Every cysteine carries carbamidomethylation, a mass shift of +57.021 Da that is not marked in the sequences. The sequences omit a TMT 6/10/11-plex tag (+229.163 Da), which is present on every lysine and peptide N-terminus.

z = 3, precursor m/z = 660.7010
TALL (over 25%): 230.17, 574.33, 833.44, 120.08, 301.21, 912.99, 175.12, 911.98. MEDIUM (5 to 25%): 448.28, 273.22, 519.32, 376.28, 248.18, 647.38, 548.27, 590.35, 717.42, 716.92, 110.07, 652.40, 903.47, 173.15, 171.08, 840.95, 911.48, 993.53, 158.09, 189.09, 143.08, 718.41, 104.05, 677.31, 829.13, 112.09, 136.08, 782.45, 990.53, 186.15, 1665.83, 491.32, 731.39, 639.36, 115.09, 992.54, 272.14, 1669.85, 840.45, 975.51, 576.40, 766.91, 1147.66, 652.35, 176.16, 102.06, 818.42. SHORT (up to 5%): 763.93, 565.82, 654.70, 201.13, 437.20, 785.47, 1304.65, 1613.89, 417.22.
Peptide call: AFAAGADIKEMQNR 0.99
Theoretical neutral mass: 1979.0664 Da
Mass error: +7.4 ppm
Explained intensity: 67%
Precursor neutral mass: 1979.081 Da
Order not fixed by the main ion series: I8-K9, Q12-N13
Identified fragments: imm. E 102.06; imm. M 104.05; imm. R-NH3 112.09; int(AA-CO) 115.09; imm. F 120.08; int(AA) 143.08; y1-NH3 158.09; y1 175.12; cleaved tag 230.17; y2-NH3 272.14; a1 273.22; b1 301.21; y3 417.22; b2 448.28; a3 491.32; b3 519.32; y4 548.27; y7-NH3++ 565.82; y7++ 574.33; b4 590.35; b5 647.38; b9++ 652.40; prec-H2O+++ 654.70; y5 677.31; b10++ 716.92; b10++ 13C 717.42; b6 718.41; y11++ 731.39; y12++ 766.91; b11++ 782.45; b7 833.44; y13++ 840.45; y13++ 13C 840.95; y7 1147.66

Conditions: The sample: organism: Mus musculus; material: skin; treatment: vehicle (propylene glycol, ethanol, water); time: 1 week; fraction: 4. The proteins underwent trypsin digestion. MS2 spectra: HCD, acquired on Q Exactive.